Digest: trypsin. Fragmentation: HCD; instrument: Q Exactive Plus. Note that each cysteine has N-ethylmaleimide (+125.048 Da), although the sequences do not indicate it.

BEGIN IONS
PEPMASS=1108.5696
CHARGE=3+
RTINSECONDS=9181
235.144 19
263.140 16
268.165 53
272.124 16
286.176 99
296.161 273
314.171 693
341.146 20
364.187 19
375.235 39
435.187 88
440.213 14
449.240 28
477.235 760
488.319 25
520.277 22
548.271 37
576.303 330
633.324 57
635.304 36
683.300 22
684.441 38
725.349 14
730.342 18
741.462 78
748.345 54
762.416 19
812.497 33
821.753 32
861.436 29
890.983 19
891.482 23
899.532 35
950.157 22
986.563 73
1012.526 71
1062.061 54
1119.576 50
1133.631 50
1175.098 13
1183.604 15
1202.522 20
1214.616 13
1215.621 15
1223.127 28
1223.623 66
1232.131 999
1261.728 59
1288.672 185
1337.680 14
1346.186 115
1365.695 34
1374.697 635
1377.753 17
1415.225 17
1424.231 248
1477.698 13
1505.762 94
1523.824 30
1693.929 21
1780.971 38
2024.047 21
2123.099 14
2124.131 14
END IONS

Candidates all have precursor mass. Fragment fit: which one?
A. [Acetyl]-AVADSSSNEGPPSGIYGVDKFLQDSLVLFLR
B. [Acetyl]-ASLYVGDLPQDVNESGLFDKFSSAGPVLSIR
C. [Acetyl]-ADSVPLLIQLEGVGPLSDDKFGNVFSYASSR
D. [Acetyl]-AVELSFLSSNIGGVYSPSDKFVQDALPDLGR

Select B ([Acetyl]-ASLYVGDLPQDVNESGLFDKFSSAGPVLSIR).

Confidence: 99%
Explained peaks: {"1232.13": "y23++", "477.24": "b4", "314.17": "b3", "1374.70": "y26++", "576.30": "b5", "296.16": "b3-H2O", "1424.23": "y27++", "1288.67": "y24++", "1346.19": "y25++", "286.18": "a3", "1505.76": "y28++", "435.19": "internal YVGD", "741.46": "y7", "986.56": "y10", "1012.53": "y19++", "1223.62": "y23-NH3++", "1261.73": "y12", "633.32": "b6", "1062.06": "y20++", "748.35": "b7", "1133.63": "y11", "1119.58": "y21++", "375.24": "y3", "684.44": "y6", "1780.97": "y17", "899.53": "y9", "1365.70": "y26-H2O++", "812.50": "y8", "1523.82": "y14", "861.44": "b8", "449.24": "a4", "1223.13": "y23-H2O++", "488.32": "y4", "891.48": "y17++ isotope", "683.30": "internal PQDVNE", "2024.05": "y19", "1693.93": "y16", "341.15": "internal PQD", "364.19": "internal SLY", "762.42": "y14++", "235.14": "internal YV-CO", "890.98": "y17++", "730.34": "b7-H2O", "1415.23": "y27-H2O++", "272.12": "internal VGD", "263.14": "internal YV", "1183.60": "y22++", "2123.10": "y20", "440.21": "internal PQDV", "1337.68": "y25-NH3++", "1175.10": "y22-NH3++"}